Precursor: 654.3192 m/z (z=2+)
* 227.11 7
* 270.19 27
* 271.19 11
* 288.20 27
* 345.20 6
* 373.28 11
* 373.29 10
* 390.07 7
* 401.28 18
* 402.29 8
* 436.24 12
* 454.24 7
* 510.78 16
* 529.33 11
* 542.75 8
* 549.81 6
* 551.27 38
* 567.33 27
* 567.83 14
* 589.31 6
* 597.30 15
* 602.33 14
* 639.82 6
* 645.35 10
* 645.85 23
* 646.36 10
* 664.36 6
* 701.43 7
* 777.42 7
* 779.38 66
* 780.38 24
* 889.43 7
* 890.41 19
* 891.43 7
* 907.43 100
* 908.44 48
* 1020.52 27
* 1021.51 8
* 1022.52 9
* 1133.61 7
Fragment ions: 270.19 -> b3-H2O, 288.20 -> b3, 373.28 -> a4, 390.07 -> y7++, 401.28 -> b4, 436.24 -> y4, 454.24 -> y8++, 510.78 -> y9++, 529.33 -> b5, 551.27 -> y5, 567.33 -> y10++, 645.35 -> parent-H2O++, 664.36 -> y6, 779.38 -> y7, 780.38 -> y7 isotope, 889.43 -> y8-H2O, 890.41 -> y8-NH3, 891.43 -> y8-NH3 isotope, 907.43 -> y8, 908.44 -> y8 isotope, 1020.52 -> y9, 1021.51 -> y9 isotope
Peptide call: SSLIQDLDSSDK
Est. probability: 99%
Mods: none
Calculated monoisotopic mass: 1306.6252 Da
Intensity explained: 75%
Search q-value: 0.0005
Protein match: Nucleolar protein 58 (NOP58, Q12499)
Position in protein: 26-37
Species: Saccharomyces cerevisiae
Observed mass: 1306.624 Da
Peptide ends: one end was not made by the enzyme

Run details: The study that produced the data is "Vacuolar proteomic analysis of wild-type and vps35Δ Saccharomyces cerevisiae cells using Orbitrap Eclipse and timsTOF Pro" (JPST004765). Sample organism: Saccharomyces cerevisiae. Sample conditions: strain: BY4741; material: isolated vacuoles; genotype: vps35 deletion; time: stationary phase. Digest: trypsin. Fragment masses are of low resolution, good to about 0.5 m/z.